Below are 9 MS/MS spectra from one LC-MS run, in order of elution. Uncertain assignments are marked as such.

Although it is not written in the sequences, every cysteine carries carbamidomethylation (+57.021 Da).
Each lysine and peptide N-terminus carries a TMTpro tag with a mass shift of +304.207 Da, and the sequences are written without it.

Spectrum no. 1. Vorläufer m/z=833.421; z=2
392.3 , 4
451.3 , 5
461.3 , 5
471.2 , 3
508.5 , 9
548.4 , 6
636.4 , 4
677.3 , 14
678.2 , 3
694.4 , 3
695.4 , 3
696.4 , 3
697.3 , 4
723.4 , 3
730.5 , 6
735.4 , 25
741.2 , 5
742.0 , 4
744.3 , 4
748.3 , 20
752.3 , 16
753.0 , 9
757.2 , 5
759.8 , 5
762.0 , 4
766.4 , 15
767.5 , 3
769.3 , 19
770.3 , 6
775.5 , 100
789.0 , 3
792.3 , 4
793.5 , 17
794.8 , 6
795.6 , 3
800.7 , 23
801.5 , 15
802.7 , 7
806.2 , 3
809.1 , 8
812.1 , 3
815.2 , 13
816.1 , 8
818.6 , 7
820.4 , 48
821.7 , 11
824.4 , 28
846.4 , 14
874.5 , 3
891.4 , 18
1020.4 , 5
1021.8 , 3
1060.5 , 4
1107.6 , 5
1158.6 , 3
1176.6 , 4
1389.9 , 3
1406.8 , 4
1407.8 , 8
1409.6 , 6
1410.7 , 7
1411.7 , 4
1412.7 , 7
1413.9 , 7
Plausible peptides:
- SS(+79.97)SEAPSQGK: fairly high, 85%
- SSS(+79.97)EAPSQGK: very low, 5%
- S(+79.97)SSEAPSQGK: very low, 5%
Explained peaks, assuming the first:
| m/z | ion |
|---|---|
| 392.3 | b(1) |
| 451.3 | y(1) |
| 461.3 | b(2)-H3PO4 |
| 508.5 | y(2) |
| 548.4 | b(3)-H3PO4 |
| 636.4 | y(3) |
| 677.3 | b(4)-H3PO4 |
| 678.2 | b(4)-H3PO4 13C |
| 723.4 | y(4) |
| 748.3 | b(5)-H3PO4 |
| 775.5 | b(4) |
| 820.4 | y(5) |
| 824.4 | parent-H2O^2+ |
| 846.4 | b(5) |
| 874.5 | y(6)-NH3 |
| 891.4 | y(6) |
| 1020.4 | y(7) |
| 1060.5 | b(8)-H3PO4 |
| 1107.6 | y(8) |
| 1158.6 | b(8) |
| 1176.6 | y(9)-H3PO4 |

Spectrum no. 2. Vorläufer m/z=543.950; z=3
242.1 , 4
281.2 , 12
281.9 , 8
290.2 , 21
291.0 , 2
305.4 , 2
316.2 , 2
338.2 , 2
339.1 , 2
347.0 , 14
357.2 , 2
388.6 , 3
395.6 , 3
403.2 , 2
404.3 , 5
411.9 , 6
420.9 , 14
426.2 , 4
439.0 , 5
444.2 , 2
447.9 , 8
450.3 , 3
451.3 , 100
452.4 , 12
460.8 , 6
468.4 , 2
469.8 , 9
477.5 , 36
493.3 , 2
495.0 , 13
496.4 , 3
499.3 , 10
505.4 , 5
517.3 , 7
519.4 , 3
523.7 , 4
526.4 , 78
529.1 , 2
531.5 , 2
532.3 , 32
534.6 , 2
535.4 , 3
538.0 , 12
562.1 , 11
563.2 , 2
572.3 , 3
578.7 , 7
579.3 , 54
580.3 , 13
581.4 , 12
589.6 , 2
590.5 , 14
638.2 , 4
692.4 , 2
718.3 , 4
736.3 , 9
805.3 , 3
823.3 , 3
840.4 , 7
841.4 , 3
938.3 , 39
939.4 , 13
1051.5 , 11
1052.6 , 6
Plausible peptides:
- S(+79.97)YTSDLQK: fairly high, 85%
- SY(+79.97)TSDLQK: very low, 10%
Protein: LIM domain only 7 (Lmo7, A0AAQ4VMW3)
Explained peaks, assuming the first:
| m/z | ion |
|---|---|
| 290.2 | y(2)^2+ |
| 347.0 | y(3)^2+ |
| 403.2 | b(4)-H2O^2+ |
| 404.3 | y(4)^2+ |
| 420.9 | b(5)-H3PO4^2+ |
| 447.9 | y(5)^2+ |
| 451.3 | y(1) |
| 452.4 | y(1) 13C |
| 460.8 | b(5)-H2O^2+ |
| 469.8 | b(5)^2+ |
| 477.5 | b(6)-H3PO4^2+ |
| 517.3 | b(6)-H2O^2+ |
| 526.4 | b(6)^2+ |
| 538.0 | parent-H2O^3+ |
| 579.3 | y(2) |
| 580.3 | y(2) 13C |
| 590.5 | b(7)^2+ |
| 692.4 | y(3) |
| 718.3 | b(3)-H2O |
| 736.3 | b(3) |
| 823.3 | b(4) |
| 840.4 | b(5)-H3PO4 |
| 841.4 | b(5)-H3PO4 13C |
| 938.3 | b(5) |
| 939.4 | b(5) 13C |
| 1051.5 | b(6) |
| 1052.6 | b(6) 13C |

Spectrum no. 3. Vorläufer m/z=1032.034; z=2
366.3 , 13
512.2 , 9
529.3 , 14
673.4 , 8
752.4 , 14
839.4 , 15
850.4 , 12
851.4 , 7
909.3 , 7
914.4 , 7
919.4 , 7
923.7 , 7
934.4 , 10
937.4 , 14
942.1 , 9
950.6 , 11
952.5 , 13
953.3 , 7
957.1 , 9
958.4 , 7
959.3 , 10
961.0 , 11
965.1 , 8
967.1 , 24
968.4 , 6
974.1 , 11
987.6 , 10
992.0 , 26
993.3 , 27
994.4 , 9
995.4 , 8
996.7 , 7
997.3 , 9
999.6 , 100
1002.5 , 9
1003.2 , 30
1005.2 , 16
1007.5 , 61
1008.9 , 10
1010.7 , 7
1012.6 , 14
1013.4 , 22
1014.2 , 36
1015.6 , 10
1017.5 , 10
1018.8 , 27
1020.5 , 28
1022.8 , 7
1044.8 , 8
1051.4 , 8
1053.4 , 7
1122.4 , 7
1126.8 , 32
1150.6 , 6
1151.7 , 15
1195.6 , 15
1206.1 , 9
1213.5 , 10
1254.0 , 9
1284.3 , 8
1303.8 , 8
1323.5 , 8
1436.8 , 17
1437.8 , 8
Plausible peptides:
- SLHSNAVISPGS(+79.97)PSLGR: fairly high, 90%
Protein: Tensin-1 (Tns1, E9Q0S6)
Explained peaks:
| m/z | ion |
|---|---|
| 512.2 | y(5)-NH3 |
| 529.3 | y(5) |
| 752.4 | y(8)-H3PO4 |
| 839.4 | y(9)-H3PO4 |
| 850.4 | y(8) |
| 851.4 | y(8) 13C |
| 914.4 | b(6) |
| 919.4 | y(9)-H2O |
| 937.4 | y(9) |
| 952.5 | y(10)-H3PO4 |
| 996.7 | b(7)-NH3 |
| 1051.4 | y(11)-H3PO4 |
| 1126.8 | b(8) |
| 1195.6 | b(9)-H2O |
| 1436.8 | b(12)-H3PO4 |
| 1437.8 | b(12)-H3PO4 13C |

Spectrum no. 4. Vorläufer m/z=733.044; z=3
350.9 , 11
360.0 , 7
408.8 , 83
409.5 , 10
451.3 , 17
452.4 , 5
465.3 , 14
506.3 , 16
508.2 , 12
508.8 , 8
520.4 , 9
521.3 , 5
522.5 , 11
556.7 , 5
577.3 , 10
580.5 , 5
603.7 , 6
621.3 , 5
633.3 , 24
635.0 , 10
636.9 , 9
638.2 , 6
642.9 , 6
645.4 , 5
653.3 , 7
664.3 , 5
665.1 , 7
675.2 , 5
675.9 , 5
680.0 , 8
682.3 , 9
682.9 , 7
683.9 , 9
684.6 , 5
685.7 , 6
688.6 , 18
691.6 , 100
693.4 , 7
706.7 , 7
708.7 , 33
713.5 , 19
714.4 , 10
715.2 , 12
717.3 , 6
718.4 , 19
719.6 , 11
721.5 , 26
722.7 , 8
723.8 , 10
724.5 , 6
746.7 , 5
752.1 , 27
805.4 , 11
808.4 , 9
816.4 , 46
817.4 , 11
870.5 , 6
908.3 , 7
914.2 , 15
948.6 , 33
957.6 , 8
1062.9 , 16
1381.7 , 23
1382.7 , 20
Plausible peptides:
- VFGIGDCTNLPTS(+79.97)K: medium, 80%
- VFGIGDCTNLPT(+79.97)SK: very low, 15%
Protein: Sulfide:quinone oxidoreductase, mitochondrial (Sqor, Q9R112)
Explained peaks, assuming the first:
| m/z | ion |
|---|---|
| 408.8 | y(4)^2+ |
| 451.3 | y(1) |
| 452.4 | y(1) 13C |
| 465.3 | y(5)^2+ |
| 520.4 | y(2)-H3PO4 |
| 522.5 | y(6)^2+ |
| 580.5 | a(3) |
| 621.3 | y(3)-H3PO4 |
| 635.0 | b(9)^2+ |
| 653.3 | y(8)^2+ |
| 691.6 | b(10)^2+ |
| 693.4 | a(4) |
| 718.4 | y(4)-H3PO4 |
| 721.5 | b(4) |
| 722.7 | b(4) 13C |
| 746.7 | y(11)-H3PO4^2+ |
| 816.4 | y(4) |
| 817.4 | y(4) 13C |
| 1381.7 | b(10) |
| 1382.7 | b(10) 13C |

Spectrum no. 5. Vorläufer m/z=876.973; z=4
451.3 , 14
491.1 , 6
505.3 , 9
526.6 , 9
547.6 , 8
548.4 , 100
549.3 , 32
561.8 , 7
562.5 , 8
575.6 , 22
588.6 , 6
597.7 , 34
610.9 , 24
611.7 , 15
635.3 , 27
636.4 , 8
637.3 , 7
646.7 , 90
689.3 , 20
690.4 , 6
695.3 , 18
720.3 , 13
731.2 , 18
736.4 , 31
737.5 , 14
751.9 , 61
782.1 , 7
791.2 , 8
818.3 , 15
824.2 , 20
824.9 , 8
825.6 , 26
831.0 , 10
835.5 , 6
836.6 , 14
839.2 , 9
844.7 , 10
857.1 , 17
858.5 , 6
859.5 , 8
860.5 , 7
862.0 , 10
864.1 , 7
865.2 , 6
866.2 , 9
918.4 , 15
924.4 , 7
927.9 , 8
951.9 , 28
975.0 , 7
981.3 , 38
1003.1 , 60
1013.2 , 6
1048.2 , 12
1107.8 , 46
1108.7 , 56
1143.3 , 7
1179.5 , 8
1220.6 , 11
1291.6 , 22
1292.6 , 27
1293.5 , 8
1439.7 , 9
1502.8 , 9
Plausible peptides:
- LSTT(+79.97)PPPAAAPIPAPSTEELAASTITSPK: low, 55%
- LST(+79.97)TPPPAAAPIPAPSTEELAASTITSPK: very low, 20%
- LS(+79.97)TTPPPAAAPIPAPSTEELAASTITSPK: very low, 15%
Protein: AP-3 complex subunit delta-1 (Ap3d1, O54774)
Explained peaks, assuming the first:
| m/z | ion |
|---|---|
| 451.3 | y(1) |
| 505.3 | b(2) |
| 548.4 | y(2) |
| 549.3 | y(2) 13C |
| 610.9 | b(9)^2+ |
| 635.3 | y(3) |
| 636.4 | y(3) 13C |
| 646.7 | y(10)^2+ or b(10)^2+ |
| 689.3 | b(4)-H3PO4 |
| 690.4 | b(4)-H3PO4 13C |
| 736.4 | y(4) |
| 737.5 | y(4) 13C |
| 918.4 | y(15)^2+ or b(16)-H2O^2+ |
| 927.9 | b(16)^2+ |
| 981.3 | b(6) |
| 1107.8 | y(19)^2+ |
| 1108.7 | y(8) |
| 1143.3 | y(20)^2+ |
| 1179.5 | y(9) |
| 1220.6 | b(9) |
| 1291.6 | b(10) |
| 1292.6 | y(10) |
| 1293.5 | y(10) 13C |

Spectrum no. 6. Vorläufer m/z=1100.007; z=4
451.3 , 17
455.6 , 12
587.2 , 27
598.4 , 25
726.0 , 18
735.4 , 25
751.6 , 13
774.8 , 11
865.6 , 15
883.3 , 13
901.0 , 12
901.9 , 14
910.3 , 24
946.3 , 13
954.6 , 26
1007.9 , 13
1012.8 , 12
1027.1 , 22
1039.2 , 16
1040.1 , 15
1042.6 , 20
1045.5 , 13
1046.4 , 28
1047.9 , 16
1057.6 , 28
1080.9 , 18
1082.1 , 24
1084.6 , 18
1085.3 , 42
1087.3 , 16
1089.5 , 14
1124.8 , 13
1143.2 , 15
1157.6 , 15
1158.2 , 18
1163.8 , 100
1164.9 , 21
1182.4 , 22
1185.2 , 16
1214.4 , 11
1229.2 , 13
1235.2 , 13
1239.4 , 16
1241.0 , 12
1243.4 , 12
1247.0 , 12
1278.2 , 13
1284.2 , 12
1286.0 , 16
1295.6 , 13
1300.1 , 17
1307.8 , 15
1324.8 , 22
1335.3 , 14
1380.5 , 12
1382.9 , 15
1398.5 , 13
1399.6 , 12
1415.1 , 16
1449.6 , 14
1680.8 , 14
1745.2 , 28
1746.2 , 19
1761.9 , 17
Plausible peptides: unidentified

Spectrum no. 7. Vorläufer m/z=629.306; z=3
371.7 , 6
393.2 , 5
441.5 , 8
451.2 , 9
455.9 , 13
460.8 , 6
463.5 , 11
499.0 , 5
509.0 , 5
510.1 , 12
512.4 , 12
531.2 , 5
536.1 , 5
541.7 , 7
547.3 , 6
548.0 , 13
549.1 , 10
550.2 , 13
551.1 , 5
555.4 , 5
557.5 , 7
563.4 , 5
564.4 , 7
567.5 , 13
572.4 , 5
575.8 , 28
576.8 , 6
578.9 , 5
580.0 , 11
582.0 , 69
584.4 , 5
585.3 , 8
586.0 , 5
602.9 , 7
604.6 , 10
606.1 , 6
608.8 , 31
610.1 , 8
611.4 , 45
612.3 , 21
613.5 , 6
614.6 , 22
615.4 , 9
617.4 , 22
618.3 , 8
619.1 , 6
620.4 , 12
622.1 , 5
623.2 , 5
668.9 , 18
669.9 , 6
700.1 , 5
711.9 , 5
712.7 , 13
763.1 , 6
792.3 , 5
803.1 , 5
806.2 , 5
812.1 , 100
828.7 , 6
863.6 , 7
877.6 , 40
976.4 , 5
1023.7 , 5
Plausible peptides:
- NS(+79.97)NPIIAELSQAMN: high, 99%
Protein: Phosphatase and actin regulator 4 (Phactr4, Q501J7)
Explained peaks:
| m/z | ion |
|---|---|
| 455.9 | b(5)^2+ |
| 463.5 | b(6)-H3PO4^2+ or y(4) |
| 548.0 | b(7)^2+ |
| 550.2 | y(5) |
| 551.1 | y(5) 13C |
| 563.4 | b(8)-H3PO4^2+ |
| 668.9 | b(9)^2+ |
| 712.7 | b(10)^2+ |
| 763.1 | b(12)-H3PO4^2+ |
| 792.3 | y(7) |
| 812.1 | b(12)^2+ |
| 877.6 | b(13)^2+ |
| 976.4 | y(9) |
| 1023.7 | b(6) |

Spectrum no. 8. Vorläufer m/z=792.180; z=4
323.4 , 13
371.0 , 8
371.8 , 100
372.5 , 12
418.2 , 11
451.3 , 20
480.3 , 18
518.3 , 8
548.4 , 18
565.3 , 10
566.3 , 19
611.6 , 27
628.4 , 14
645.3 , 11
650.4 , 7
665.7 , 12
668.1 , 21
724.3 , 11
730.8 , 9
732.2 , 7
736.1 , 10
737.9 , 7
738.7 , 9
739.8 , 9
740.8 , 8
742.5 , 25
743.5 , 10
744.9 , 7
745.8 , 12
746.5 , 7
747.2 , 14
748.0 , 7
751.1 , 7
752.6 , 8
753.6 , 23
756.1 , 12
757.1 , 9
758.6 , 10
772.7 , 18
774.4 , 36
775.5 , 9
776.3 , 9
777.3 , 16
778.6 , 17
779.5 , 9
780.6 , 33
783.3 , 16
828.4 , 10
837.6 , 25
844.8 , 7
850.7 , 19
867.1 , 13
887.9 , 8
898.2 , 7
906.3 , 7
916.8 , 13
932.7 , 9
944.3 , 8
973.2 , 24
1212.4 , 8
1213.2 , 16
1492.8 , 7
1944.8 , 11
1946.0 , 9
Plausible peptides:
- IPLPTGDTS(+79.97)PEPELLPGDPLPPPK: medium, 70%
- IPLPTGDT(+79.97)SPEPELLPGDPLPPPK: very low, 10%
- IPLPT(+79.97)GDTSPEPELLPGDPLPPPK: very low, 10%
Protein: Eukaryotic translation initiation factor 3 subunit G (Eif3g, Q9Z1D1)
Explained peaks, assuming the first:
| m/z | ion |
|---|---|
| 323.4 | y(3)^2+ |
| 371.8 | y(4)^2+ |
| 418.2 | b(1) |
| 451.3 | y(1) |
| 548.4 | y(2) |
| 611.6 | y(9)^2+ |
| 628.4 | b(3) |
| 645.3 | y(3) |
| 668.1 | y(10)^2+ |
| 742.5 | y(4) |
| 743.5 | y(4) 13C |
| 746.5 | b(12)-H3PO4^2+ |
| 837.6 | y(13)^2+ or y(5)-H2O |
| 916.8 | b(14)^2+ |
| 973.2 | b(15)^2+ |
| 1492.8 | b(11) |
| 1944.8 | b(15) |
| 1946.0 | b(15) 13C |

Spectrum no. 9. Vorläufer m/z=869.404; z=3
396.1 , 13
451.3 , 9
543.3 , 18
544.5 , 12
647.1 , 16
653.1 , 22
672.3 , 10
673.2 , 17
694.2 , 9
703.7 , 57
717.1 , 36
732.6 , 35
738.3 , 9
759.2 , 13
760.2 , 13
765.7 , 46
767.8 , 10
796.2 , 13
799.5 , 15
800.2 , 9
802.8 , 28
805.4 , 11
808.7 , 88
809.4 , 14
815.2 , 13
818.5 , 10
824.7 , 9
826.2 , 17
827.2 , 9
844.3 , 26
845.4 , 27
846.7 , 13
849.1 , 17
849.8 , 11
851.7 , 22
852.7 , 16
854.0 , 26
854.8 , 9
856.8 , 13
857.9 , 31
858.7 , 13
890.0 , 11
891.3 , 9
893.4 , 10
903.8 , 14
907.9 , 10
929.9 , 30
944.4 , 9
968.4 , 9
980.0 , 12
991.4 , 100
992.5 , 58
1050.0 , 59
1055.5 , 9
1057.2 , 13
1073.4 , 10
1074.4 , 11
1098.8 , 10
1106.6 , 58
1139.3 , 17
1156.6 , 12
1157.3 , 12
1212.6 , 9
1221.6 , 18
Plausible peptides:
- SVDS(+79.97)AFPFGLQGNTEYLTEF: low, 55%
- S(+79.97)VDSAFPFGLQGNTEYLTEF: very low, 30%
Protein: Cingulin-like protein 1 (Cgnl1, Q6AW69)
Explained peaks, assuming the first:
| m/z | ion |
|---|---|
| 396.1 | y(3) |
| 672.3 | y(5) |
| 703.7 | b(10)^2+ |
| 796.2 | b(12)^2+ |
| 844.3 | b(5) |
| 893.4 | b(6)-H3PO4 |
| 991.4 | b(6) |
| 992.5 | b(6) 13C |
| 1050.0 | b(16)^2+ |
| 1055.5 | y(9)-H2O |
| 1057.2 | b(17)-H3PO4^2+ |
| 1073.4 | y(9) |
| 1156.6 | b(18)^2+ |

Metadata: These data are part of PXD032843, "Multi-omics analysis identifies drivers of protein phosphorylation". Organism: Mus musculus. Experimental condition: strain: Collaborative Cross strains (mixed in multiplex); material: kidney; treatment: fasted 6 hours; extract: Fe-NTA phosphopeptide enrichment; multiplexed samples: male and female mice of 58 Collaborative Cross strains plus pooled reference. The proteins underwent trypsin digestion. Fragmented by CID. Fragment m/z values are accurate only to about 0.5.